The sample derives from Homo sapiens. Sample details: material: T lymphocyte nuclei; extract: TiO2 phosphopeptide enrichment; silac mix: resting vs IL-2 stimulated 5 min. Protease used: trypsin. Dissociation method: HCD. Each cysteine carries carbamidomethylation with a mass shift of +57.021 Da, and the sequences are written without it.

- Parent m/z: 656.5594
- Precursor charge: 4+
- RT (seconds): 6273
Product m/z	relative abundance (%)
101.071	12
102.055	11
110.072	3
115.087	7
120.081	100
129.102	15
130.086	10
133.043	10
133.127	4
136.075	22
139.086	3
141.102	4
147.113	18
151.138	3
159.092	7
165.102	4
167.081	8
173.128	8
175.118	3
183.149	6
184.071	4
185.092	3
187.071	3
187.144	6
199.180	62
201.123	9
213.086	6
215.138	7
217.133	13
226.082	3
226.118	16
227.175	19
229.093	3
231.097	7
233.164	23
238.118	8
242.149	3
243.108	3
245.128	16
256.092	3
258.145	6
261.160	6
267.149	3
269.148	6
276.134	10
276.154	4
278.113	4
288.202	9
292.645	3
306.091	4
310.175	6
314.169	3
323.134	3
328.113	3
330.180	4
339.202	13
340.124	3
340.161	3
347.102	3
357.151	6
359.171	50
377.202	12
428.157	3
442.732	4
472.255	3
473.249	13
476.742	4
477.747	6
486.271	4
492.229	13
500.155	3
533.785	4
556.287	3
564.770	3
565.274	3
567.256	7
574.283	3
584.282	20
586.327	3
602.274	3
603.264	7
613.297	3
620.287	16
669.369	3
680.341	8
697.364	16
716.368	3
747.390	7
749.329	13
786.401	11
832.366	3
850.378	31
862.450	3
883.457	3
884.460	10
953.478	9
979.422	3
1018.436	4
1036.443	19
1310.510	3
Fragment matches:
* 147.113 = y1 +K
* 276.154 = y2 +E
* 377.202 = y3 +T
* 492.229 = y4 +D
* 620.287 = y5 +Q
* 749.329 = y6 +E
* 850.378 = y7 +T
* 979.422 = y8 +E
* 1036.443 = y9 +G
* 1310.510 = y11 +NC
* 227.175 = b2 +LL
* 129.102 = y1-H2O
* 130.086 = y1-NH3
* 258.145 = y2-H2O
* 602.274 = y5-H2O
* 603.264 = y5-NH3
* 832.366 = y7-H2O
* 1018.436 = y9-H2O
* 199.180 = a2
* 339.202 = internal-PQL
* 340.161 = internal-NPQ
* 347.102 = internal-CGE
* 357.151 = internal-QNN
* 359.171 = internal-PFN
* 472.255 = internal-LPFN
* 486.271 = internal-PQLF
* 584.282 = internal-PFNPQ
* 697.364 = internal-PFNPQL
* 101.071 = imm. Q
* 102.055 = imm. E
* 120.081 = imm. F
* 133.043 = imm. C(cam)
Hits:
- LLPFNPQLFQNNCGETEQDTEK as its M+1 isotope, 0.85
Chemical formula: C113H172N30O40S
Theoretical neutral mass: 2621.2068 Da
Bonds covered: 11 of 21
Protein: Endonuclease domain-containing 1 protein (ENDOD1, O94919)
Location: 257-278
Taxon: Homo sapiens
Observed mass: 2622.208 Da (M+1 peak)
Residues whose order the peaks leave open: P3-N11, N12-C13